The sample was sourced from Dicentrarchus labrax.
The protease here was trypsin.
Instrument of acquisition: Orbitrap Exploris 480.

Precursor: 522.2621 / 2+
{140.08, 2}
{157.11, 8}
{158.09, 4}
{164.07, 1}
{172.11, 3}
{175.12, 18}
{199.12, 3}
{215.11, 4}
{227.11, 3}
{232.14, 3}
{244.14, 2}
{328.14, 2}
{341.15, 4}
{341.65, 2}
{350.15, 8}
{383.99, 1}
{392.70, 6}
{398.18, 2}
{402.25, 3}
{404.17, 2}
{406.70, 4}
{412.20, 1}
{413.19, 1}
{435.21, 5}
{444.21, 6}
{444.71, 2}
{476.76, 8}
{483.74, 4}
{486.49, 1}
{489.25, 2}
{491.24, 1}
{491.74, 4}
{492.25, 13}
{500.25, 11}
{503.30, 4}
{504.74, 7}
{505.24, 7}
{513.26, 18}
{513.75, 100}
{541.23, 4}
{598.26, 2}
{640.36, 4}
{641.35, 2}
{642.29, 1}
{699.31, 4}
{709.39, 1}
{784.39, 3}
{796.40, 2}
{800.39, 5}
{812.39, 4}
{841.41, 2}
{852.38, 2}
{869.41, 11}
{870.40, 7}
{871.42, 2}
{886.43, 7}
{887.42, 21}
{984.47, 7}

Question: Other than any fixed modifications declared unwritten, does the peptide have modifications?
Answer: Yes, this peptide has carbamidomethylation on C3.

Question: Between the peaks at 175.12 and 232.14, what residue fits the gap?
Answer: The residue matching the gap of 57.02 is glycine (G), residue mass 57.02.

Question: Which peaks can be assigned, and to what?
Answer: 175.12 y(1), 232.14 y(2), 402.25 y(4), 503.30 y(5), 640.36 y(6), 800.39 y(7), 887.42 y(8), 444.21 y(8)^2, 244.14 b(2), 404.17 b(3), 541.23 b(4), 642.29 b(5), 699.31 b(6), 350.15 b(6)^2, 812.39 b(7), 406.70 b(7)^2, 869.41 b(8), 435.21 b(8)^2, 157.11 y(1)-H2O, 158.09 y(1)-NH3, 215.11 y(2)-NH3, 870.40 y(8)-NH3, 227.11 b(2)-NH3, 341.15 b(6)-H2O^2, 341.65 b(6)-NH3^2, 398.18 b(7)-NH3^2, 852.38 b(8)-NH3, 784.39 a(7), 841.41 a(8), 513.26 precursor-H2O^2, 513.75 precursor-NH3^2

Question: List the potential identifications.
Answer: RSC(cam)HTGLGR
P(correct): 99%

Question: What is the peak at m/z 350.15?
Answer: You are looking at b(6)^2 at m/z 350.15, which corresponds to the first 6 residues (RSCHTG), charge 2+.

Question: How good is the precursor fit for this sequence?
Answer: The mass error is +0.6 ppm, as the calculated m/z is 522.2618.

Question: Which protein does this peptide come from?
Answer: Serotransferrin (A0A8C4EL87), residues 482 to 490; it is shared, with other genes numbering 6.

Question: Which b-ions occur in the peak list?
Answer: b2, b3, b4, b5, b6, b7 and b8.